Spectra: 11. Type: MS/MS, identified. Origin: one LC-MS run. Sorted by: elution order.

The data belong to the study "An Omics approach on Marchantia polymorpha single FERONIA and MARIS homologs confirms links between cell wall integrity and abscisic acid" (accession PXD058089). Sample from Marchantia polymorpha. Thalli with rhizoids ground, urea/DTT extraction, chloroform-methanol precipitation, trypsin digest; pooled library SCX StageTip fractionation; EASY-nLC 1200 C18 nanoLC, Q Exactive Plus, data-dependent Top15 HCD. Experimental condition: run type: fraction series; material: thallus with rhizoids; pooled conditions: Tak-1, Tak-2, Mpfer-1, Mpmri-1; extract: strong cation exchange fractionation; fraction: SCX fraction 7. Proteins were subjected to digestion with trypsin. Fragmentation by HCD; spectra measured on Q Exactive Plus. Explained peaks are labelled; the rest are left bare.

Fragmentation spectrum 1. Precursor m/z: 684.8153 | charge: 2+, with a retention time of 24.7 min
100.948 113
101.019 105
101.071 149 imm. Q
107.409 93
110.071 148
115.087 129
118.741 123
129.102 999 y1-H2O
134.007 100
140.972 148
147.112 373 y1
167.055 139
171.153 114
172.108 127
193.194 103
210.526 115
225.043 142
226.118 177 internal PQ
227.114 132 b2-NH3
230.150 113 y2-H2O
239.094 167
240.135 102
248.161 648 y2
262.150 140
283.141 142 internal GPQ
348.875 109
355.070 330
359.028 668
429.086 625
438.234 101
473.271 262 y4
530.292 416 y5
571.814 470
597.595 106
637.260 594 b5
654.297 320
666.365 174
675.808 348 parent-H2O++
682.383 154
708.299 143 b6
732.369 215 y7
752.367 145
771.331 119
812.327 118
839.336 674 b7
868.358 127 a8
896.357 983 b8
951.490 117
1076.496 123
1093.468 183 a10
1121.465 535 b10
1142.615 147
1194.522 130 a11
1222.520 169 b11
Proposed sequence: SRDYDAMGPQTK, very high, 99%
Mods: none
Error: +1.5 ppm
Cleavages seen: 6 of 11
Residues whose order the peaks leave open: S1-D5, P9-Q10

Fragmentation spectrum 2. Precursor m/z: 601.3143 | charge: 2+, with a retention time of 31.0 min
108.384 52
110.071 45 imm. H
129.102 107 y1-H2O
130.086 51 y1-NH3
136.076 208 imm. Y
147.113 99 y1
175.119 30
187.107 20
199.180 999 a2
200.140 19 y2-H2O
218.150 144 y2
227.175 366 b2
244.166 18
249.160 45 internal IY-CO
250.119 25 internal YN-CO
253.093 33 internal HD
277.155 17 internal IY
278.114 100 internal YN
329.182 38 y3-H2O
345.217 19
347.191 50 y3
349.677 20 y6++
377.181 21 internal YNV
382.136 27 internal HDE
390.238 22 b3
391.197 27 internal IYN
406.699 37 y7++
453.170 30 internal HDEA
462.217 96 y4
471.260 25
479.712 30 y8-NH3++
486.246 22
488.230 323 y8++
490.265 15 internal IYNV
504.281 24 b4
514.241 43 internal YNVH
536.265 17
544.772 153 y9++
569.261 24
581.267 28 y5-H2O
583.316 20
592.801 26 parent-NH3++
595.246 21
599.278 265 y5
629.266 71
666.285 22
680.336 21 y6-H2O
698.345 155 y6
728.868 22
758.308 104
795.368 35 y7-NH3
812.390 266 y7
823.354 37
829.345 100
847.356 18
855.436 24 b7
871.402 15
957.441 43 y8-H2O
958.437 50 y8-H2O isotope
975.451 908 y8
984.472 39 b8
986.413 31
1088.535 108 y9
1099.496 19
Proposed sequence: IIYNVHDEAK, very high, 99%
Mods: none
Error: +0.1 ppm
Cleavages seen: 9 of 9
Residues whose order the peaks leave open: none

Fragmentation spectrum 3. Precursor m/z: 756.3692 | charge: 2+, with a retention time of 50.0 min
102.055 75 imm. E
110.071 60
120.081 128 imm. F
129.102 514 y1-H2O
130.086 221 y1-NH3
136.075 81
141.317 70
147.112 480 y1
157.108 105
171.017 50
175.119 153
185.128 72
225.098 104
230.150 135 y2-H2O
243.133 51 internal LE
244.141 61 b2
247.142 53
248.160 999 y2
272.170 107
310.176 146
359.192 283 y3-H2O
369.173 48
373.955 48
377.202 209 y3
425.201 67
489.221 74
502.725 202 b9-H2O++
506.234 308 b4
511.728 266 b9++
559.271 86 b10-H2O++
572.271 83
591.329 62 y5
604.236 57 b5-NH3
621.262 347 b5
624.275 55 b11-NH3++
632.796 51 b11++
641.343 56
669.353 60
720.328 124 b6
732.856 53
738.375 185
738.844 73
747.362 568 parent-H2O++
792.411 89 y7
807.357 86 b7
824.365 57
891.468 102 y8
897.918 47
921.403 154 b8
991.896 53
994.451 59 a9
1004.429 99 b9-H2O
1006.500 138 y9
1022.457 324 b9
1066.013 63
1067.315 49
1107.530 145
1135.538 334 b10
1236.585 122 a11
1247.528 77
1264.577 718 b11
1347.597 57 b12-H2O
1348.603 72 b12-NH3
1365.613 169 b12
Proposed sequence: RSFDDVSNTLETK, very high, 99%
Mods: none
Error: -1.7 ppm
Cleavages seen: 10 of 12
Protein: Zn-dependent PLC domain-containing protein (AXG93_3242s1490, A0A176WK08)
Organism: Marchantia polymorpha
Residues whose order the peaks leave open: R1-S2, F3-D4

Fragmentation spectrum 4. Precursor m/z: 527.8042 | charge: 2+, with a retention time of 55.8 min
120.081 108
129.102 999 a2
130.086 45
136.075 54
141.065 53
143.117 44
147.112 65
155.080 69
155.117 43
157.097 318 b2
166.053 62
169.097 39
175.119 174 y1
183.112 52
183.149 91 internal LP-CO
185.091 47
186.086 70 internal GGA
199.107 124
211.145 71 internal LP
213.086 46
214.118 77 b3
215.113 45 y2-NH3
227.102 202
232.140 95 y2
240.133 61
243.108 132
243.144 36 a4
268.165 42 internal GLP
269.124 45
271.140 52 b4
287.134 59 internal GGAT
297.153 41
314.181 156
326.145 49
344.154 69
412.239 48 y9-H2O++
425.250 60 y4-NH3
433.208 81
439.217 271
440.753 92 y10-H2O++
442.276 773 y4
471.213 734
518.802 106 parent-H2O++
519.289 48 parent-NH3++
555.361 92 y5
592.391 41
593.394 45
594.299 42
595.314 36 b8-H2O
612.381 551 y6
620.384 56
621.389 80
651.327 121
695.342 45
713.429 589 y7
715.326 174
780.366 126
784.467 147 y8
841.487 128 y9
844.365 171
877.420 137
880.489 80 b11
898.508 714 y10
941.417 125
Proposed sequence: GVGGATGLPIGR, very high, 99%
Mods: none
Error: +0.7 ppm
Cleavages seen: 9 of 11
Residues whose order the peaks leave open: G1-V2, P9-I10

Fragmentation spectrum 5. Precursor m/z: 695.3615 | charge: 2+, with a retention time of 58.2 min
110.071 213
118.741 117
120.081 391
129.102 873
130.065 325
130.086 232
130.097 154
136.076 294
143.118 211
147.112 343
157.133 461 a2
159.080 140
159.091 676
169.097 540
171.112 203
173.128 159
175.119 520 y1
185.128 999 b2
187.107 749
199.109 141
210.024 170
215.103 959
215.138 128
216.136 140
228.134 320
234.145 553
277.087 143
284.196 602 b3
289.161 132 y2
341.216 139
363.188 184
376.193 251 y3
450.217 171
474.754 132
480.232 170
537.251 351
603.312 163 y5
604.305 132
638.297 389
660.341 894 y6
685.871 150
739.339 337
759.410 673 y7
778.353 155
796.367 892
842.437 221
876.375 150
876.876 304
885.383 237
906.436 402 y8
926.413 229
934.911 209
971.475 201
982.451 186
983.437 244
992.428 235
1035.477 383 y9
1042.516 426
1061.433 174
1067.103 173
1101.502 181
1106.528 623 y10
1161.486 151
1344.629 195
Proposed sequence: ALVAEM(+15.99)VGNLSNR, very high, 99%
Mods: oxidation on M6
Error: +0.2 ppm
Cleavages seen: 10 of 12
Protein: RNA helicase (AXG93_1130s1780, A0A176VG96)
Organism: Marchantia polymorpha
Residues whose order the peaks leave open: A1-L2, N9-L10

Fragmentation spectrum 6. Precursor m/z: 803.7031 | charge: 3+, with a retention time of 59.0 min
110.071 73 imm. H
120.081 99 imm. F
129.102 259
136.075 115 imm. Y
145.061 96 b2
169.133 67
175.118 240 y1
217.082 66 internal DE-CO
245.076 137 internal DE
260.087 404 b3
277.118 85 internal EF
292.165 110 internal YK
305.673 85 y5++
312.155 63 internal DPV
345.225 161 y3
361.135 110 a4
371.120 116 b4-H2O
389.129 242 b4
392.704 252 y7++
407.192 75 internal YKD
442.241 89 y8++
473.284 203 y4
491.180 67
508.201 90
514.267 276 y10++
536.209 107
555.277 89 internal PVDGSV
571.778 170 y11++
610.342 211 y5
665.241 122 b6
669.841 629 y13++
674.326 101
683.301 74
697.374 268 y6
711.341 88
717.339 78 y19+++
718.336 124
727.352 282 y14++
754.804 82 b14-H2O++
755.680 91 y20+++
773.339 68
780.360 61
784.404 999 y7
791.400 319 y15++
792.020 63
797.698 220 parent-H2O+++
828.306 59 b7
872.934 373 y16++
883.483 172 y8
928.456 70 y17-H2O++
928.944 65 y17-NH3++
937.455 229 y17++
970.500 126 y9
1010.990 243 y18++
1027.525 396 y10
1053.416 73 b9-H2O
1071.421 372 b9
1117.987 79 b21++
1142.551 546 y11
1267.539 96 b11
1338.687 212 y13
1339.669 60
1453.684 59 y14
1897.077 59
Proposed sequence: SGDEFEYKDPVDGSVSSHQGIR, very high, 99%
Mods: none
Error: -0.2 ppm
Cleavages seen: 18 of 21
Residues whose order the peaks leave open: S1-G2, P10-V11, G20-I21

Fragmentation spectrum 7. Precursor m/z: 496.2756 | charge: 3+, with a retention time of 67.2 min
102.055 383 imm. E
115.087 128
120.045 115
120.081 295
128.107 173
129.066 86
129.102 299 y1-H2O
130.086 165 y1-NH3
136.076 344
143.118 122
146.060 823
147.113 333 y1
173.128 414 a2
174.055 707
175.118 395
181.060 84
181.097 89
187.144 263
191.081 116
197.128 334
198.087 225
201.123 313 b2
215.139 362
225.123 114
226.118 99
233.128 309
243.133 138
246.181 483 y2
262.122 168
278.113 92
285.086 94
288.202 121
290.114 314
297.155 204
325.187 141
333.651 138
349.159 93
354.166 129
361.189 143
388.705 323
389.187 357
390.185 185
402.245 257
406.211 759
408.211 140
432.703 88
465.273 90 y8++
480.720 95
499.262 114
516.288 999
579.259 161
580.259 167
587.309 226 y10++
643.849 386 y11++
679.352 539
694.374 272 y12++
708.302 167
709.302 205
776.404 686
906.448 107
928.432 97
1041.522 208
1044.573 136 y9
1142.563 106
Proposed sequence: VTLEDGLIREDVK, very high, 99%
Mods: none
Error: +0.7 ppm
Cleavages seen: 7 of 12
Protein: Elongator complex protein 2 (AXG93_1847s1490, A0A176VFK8)
Organism: Marchantia polymorpha
Residues whose order the peaks leave open: G6-D11

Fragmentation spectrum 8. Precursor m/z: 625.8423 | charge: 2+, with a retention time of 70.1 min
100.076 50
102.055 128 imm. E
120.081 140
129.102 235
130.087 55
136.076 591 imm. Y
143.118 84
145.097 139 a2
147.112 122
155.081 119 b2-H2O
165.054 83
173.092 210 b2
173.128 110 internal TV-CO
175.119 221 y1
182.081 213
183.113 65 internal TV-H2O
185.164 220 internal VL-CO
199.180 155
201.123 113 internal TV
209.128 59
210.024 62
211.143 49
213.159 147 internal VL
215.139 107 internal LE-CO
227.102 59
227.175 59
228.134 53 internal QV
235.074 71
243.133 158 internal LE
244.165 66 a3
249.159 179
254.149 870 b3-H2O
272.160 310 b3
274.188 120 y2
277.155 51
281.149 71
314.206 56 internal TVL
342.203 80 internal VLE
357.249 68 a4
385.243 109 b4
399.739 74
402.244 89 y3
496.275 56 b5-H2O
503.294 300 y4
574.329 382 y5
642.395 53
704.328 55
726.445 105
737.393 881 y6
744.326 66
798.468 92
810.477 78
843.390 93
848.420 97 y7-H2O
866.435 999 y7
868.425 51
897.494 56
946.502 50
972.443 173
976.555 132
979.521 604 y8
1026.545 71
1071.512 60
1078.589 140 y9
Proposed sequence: ATVLEYATQVR, very high, 99%
Mods: none
Error: +2.7 ppm
Cleavages seen: 9 of 10
Protein: Fe2OG dioxygenase domain-containing protein (AXG93_4448s1280, A0A176VDT0)
Organism: Marchantia polymorpha
Residues whose order the peaks leave open: A1-T2

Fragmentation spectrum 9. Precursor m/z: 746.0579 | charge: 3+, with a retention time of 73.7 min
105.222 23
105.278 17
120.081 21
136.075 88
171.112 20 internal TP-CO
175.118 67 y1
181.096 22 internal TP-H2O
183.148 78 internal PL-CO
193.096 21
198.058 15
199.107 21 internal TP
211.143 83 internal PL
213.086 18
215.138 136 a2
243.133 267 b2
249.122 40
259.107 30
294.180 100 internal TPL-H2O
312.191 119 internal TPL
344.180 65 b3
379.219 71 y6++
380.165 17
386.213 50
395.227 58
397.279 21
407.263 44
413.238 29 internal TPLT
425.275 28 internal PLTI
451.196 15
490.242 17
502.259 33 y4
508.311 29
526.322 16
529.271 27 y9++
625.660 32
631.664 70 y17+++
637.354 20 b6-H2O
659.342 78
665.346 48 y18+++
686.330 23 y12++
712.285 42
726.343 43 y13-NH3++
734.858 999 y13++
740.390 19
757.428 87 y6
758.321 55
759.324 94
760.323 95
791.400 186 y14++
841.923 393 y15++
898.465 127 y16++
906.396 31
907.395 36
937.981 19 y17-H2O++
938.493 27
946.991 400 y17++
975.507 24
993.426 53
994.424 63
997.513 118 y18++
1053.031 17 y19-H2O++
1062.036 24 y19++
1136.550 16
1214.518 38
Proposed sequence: IETPLTIPNAEANDVRPTER, very high, 99%
Mods: none
Error: +1.0 ppm
Cleavages seen: 12 of 19
Protein: Uncharacterized protein (AXG93_3546s1160, A0A176WQF5)
Organism: Marchantia polymorpha
Residues whose order the peaks leave open: N9-E11, A12-D14, V15-R16, P17-E19

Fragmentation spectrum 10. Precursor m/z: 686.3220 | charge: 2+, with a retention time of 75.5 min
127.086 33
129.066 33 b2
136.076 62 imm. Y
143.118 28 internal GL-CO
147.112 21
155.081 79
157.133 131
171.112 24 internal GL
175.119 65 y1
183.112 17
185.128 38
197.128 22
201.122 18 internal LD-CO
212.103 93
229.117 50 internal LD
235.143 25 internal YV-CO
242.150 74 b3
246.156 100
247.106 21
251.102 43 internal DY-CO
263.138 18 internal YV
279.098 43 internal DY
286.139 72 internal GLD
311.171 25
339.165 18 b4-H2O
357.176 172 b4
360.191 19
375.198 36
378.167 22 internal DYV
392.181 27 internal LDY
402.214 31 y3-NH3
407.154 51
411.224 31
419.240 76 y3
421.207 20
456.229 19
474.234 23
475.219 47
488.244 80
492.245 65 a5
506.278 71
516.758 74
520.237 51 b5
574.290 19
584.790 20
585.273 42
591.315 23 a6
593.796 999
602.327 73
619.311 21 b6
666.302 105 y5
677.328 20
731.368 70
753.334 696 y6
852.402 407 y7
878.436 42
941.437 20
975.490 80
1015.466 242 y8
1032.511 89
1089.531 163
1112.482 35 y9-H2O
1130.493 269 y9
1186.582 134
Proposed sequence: AGLDYVSC(+57.02)SPFR, very high, 99%
Mods: carbamidomethylation on C8
Error: +0.4 ppm
Cleavages seen: 8 of 11
Residues whose order the peaks leave open: A1-G2, C8-S9, P10-F11
Probable co-eluting peptide: AIPGGPFENLEAR, 2+, precursor 685.86. Ions: 185.128 = b2 | 246.156 = y2 | 375.198 = y3 | 602.327 = y5 | 731.368 = y6 | 878.436 = y7 | 975.490 = y8 | 1032.511 = y9 | 1089.531 = y10 | 1186.582 = y11

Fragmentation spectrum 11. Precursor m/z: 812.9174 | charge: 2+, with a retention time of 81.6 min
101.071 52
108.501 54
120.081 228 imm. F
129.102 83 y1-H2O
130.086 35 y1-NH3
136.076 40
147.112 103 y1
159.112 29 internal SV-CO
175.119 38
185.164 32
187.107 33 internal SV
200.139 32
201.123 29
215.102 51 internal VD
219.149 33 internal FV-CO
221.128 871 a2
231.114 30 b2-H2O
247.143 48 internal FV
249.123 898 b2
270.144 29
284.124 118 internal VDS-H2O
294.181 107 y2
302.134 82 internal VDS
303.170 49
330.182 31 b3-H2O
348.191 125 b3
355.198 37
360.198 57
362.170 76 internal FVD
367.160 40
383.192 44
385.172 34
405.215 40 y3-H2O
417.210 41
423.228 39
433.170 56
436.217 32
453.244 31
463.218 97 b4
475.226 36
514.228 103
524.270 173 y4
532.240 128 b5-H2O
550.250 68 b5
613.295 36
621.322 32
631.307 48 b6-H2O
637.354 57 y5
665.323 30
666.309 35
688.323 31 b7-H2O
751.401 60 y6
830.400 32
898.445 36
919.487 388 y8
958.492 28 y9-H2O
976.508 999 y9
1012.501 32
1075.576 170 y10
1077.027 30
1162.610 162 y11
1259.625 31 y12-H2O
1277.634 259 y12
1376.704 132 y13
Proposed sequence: TFVDSVGPANITEFK, very high, 99%
Mods: none
Error: +3.6 ppm
Cleavages seen: 11 of 14
Protein: Threonine dehydratase (Mp_4g17110, A0AAF6BAR2)
Organism: Marchantia polymorpha
Residues whose order the peaks leave open: T1-F2, P8-A9, T12-E13